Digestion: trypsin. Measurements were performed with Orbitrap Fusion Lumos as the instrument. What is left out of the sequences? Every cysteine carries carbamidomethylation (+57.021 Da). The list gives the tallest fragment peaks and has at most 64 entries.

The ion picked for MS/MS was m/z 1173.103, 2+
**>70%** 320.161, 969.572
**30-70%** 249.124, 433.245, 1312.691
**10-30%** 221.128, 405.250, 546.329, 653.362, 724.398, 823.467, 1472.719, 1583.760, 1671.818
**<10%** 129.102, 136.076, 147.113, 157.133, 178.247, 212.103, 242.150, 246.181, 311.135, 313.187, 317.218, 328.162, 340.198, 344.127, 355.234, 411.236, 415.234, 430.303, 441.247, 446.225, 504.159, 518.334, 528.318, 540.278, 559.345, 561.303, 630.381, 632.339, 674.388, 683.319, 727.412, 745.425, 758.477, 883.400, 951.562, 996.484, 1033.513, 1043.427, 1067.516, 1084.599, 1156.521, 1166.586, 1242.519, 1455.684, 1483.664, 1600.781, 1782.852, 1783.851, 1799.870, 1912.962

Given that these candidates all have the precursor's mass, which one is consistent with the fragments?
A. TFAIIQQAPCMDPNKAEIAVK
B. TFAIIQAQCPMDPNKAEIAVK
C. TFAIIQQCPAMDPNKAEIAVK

Answer: B

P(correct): 99%
Labelled peaks:
- y1, 147.11
- y2, 246.18
- y3, 317.22
- y4, 430.30
- y5, 559.35
- y6, 630.38
- y7, 758.48
- y9, 969.57
- y10, 1084.60
- y12, 1312.69
- y13, 1472.72
- y14, 1600.78
- y15, 1671.82
- y16, 1799.87
- y17, 1912.96
- b2, 249.12
- b3, 320.16
- b4, 433.25
- b5, 546.33
- b6, 674.39
- b7, 745.43
- b9, 1033.51
- y1-18, 129.10
- y9-18, 951.56
- y14-17, 1583.76
- y16-17, 1782.85
- b4-18, 415.23
- b5-18, 528.32
- b7-18, 727.41
- b13-18, 1455.68
- a2, 221.13
- a4, 405.25
- a5, 518.33
- internal-PN, 212.10
- internal-IQ, 242.15
- internal-IQA, 313.19
- internal-QAQ, 328.16
- internal-PNK, 340.20
- internal-PMD, 344.13
- internal-IIQ, 355.23
- internal-PNKA, 411.24
- internal-IQAQ, 441.25
- internal-CPMD, 504.16
- internal-PNKAE, 540.28
- internal-PNKAEI, 653.36
- internal-PMDPNK, 683.32
- y16-17+i, 1783.85